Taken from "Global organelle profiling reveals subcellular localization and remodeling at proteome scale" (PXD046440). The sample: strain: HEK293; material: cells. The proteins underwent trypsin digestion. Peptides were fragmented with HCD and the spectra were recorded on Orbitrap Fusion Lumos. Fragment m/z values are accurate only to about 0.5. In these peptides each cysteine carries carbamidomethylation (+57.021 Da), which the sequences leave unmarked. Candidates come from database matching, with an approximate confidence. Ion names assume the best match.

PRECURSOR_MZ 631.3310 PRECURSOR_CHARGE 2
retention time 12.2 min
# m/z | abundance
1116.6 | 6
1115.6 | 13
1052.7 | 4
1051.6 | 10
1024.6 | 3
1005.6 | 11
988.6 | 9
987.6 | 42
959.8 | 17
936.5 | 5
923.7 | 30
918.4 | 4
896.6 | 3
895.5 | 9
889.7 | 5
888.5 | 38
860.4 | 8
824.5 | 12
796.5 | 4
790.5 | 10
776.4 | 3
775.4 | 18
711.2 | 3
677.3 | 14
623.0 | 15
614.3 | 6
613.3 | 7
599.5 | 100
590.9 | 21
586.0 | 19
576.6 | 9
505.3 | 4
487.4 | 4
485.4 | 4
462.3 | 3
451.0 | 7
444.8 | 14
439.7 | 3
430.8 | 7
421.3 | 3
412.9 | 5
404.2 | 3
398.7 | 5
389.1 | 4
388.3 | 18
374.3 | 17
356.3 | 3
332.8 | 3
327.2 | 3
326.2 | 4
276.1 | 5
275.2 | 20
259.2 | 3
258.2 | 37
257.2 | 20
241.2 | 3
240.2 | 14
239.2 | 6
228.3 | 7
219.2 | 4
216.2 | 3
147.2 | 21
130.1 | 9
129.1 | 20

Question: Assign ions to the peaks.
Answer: y1 +K at 147.2; y2 +Q at 275.2; y3 +V at 374.3; y4 +L at 487.4; y7++ +REQ at 451.0; b6 at 775.4; b6++ at 388.3; b7 +L at 888.5; b7++ at 444.8; b8 +V at 987.6; b9 +Q at 1115.6; y1-H2O at 129.1; y2-H2O at 257.2; y2-NH3 at 258.2; y3-H2O at 356.3; a2 at 219.2; b6 isotope at 776.4; b8 isotope at 988.6; b9 isotope at 1116.6

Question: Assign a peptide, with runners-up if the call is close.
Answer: M[+15.9949]VDREQLVQK
Estimated probability: 0.99